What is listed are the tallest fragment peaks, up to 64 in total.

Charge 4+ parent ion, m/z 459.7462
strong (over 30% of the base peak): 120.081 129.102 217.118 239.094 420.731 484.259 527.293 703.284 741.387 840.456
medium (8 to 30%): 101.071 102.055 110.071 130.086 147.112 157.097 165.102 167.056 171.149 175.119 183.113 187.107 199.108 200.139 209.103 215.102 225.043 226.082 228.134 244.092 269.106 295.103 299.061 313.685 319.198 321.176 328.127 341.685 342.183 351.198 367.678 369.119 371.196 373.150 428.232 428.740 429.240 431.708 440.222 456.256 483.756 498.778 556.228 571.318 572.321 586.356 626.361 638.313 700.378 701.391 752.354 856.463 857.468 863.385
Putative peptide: QVKPSDNAGVVDVAHATK (confidence 99%)
Mods: none
Formula: C78H130N24O27
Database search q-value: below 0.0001
Source protein: Uncharacterized protein (AXG93_399s1250, A0A176WL04)
Residues: 1311-1328
Peak labels: 101.071 -> a1, 110.071 -> imm H, 129.102 -> y1-18, 130.086 -> y1-17, 147.112 -> y1, 200.139 -> a2, 228.134 -> b2, 313.685 -> y6^2+, 319.198 -> y3, 371.196 -> y7^2+, 420.731 -> y8^2+, 440.222 -> b9-18^2+, 456.256 -> y4, 498.778 -> y10^2+, 527.293 -> y5, 626.361 -> y6, 638.313 -> b6-17, 741.387 -> y7, 752.354 -> b7-17, 840.456 -> y8

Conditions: The sample analysed here came from Marchantia polymorpha. Experimental condition: run type: fraction series; material: thallus with rhizoids; pooled conditions: Tak-1, Tak-2, Mpfer-1, Mpmri-1; extract: strong cation exchange fractionation; fraction: SCX fraction 8. The digesting enzyme was trypsin. How were the spectra acquired? On Q Exactive Plus, using HCD.